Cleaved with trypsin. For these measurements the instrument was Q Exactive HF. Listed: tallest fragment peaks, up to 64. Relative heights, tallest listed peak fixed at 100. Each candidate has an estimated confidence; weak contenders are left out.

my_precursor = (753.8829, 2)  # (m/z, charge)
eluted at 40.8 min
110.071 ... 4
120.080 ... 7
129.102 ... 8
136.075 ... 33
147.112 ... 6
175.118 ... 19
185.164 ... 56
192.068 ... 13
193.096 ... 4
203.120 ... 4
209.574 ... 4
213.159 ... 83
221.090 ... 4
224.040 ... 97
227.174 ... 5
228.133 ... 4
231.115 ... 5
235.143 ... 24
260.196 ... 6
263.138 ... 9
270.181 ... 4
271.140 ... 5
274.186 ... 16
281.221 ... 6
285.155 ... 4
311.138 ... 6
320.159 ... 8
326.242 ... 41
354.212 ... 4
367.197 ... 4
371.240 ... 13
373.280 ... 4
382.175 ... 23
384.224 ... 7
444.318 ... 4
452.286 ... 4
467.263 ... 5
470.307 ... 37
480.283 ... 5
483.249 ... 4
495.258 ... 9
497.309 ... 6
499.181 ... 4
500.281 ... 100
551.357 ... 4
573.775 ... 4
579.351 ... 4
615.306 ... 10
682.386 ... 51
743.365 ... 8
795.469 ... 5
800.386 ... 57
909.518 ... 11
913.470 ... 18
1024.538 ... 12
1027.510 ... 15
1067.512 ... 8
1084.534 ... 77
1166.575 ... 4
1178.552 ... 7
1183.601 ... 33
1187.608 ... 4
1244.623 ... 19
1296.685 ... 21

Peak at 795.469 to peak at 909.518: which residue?
The separation is 114.049, consistent with asparagine (N) at residue mass 114.043.

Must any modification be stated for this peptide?
None to report.

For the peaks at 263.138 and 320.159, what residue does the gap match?
The match is glycine (G): gap 57.021, residue mass 57.021.

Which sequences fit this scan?
#1 VYGYDNIPDVPVR [near certain, 99%]

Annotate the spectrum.
y6 682.386
y4 470.307
Y immonium 136.075
a2 235.143
y11 1244.623
y1 175.118
y2 274.186
y3 371.240
y9 1024.538
y8 909.518
b2 263.138
b3 320.159
y7 795.469
int(YGYD) 499.181
y10 1187.608
y3-NH3 354.212

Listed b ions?
b2 and b3.

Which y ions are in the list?
y1, y2, y3, y4, y6, y7, y8, y9, y10 and y11.

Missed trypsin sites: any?
No missed cleavages.